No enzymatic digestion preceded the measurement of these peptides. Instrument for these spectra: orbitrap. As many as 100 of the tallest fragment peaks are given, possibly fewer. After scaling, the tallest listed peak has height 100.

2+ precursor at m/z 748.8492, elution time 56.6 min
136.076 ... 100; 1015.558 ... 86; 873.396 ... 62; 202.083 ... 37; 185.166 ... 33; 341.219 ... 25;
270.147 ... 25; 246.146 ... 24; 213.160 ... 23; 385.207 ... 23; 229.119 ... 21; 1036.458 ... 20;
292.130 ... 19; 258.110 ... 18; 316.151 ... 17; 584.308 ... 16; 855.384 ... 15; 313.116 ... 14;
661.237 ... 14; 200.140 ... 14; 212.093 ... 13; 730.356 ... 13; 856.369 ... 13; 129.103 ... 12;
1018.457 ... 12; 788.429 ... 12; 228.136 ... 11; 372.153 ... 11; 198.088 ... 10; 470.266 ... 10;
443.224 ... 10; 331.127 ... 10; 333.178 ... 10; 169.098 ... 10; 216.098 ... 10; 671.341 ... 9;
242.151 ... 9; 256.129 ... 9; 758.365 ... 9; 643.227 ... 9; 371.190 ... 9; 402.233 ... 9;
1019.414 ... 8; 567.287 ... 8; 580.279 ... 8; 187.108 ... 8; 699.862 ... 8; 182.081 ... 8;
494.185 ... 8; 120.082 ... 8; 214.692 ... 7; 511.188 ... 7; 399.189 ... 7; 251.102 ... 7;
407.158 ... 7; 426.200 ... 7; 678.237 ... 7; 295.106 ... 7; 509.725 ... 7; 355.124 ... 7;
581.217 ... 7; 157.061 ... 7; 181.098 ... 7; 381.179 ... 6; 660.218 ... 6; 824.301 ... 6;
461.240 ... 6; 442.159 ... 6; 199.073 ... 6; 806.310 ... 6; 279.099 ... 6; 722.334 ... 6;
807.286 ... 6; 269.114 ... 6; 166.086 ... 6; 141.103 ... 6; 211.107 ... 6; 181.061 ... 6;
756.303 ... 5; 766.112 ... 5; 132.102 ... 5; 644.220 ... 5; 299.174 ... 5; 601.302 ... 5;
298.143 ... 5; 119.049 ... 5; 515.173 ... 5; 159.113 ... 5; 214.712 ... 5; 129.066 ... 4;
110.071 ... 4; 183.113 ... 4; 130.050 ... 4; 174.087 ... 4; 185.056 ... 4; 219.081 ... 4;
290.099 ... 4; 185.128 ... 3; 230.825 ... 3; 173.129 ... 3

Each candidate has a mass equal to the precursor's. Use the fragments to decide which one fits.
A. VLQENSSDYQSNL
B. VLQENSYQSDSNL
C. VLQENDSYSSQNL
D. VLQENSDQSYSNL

The answer is VLQENSSDYQSNL, option A. Matches among the b and y ions: 12 for A, 8 for B, 8 for C and 8 for D.

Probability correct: 99%
Ions assigned:
m/z 132.10: y1
m/z 136.08: immonium Y
m/z 185.17: a2
m/z 213.16: b2
m/z 228.14: y2-H2O
m/z 229.12: y2-NH3
m/z 246.15: y2
m/z 290.10: internal SSD
m/z 313.12: internal ENS-H2O
m/z 316.15: y3-NH3
m/z 331.13: internal ENS
m/z 333.18: y3
m/z 341.22: b3
m/z 372.15: internal QEN
m/z 407.16: internal DYQ
m/z 443.22: y4-H2O
m/z 461.24: y4
m/z 470.27: b4
m/z 567.29: b5-NH3
m/z 584.31: b5
m/z 671.34: b6
m/z 758.37: b7
m/z 855.38: b8-H2O
m/z 856.37: b8-NH3
m/z 873.40: b8
m/z 1018.46: b9-H2O
m/z 1036.46: b9